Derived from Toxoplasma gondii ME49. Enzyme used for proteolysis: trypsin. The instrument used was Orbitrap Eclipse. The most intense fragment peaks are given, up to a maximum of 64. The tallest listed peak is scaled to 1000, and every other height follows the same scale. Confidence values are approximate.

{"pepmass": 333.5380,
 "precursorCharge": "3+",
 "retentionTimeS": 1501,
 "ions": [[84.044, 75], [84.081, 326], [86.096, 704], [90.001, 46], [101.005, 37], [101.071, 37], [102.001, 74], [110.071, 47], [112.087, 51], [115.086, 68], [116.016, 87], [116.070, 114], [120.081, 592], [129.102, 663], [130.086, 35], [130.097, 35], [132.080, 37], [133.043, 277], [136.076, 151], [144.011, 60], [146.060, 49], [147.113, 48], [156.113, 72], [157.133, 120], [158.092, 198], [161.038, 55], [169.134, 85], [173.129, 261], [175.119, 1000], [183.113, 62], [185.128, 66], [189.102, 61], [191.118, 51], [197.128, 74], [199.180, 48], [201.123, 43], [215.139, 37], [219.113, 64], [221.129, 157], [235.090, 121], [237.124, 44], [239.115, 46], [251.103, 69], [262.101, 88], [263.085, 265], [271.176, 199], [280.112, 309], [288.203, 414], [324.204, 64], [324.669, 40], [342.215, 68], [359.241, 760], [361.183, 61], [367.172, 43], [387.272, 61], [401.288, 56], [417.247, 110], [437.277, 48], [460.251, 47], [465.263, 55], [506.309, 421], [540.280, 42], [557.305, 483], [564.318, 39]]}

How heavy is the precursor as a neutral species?
Subtract 1.00728 from the m/z and multiply the result by 3: 997.592 Da.

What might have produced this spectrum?
LSLKPVADR - firm

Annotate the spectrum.
84.081,imm(K-NH3)
86.096,imm(L/I)
112.087,imm(R-NH3)
158.092,y1-NH3
173.129,a2
175.119,y1
183.113,b2-H2O
201.123,b2
361.183,y3
460.251,y4
540.280,y5-NH3
557.305,y5

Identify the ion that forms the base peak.
The m/z 175.119 peak is y1, meaning the last residue (R), charge 1+.

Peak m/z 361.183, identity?
The signal at m/z 361.183 is annotated y3: the last 3 residues (ADR), charge 1+.

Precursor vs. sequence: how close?
Theoretical m/z = 333.5380, thus error = +0.1 ppm.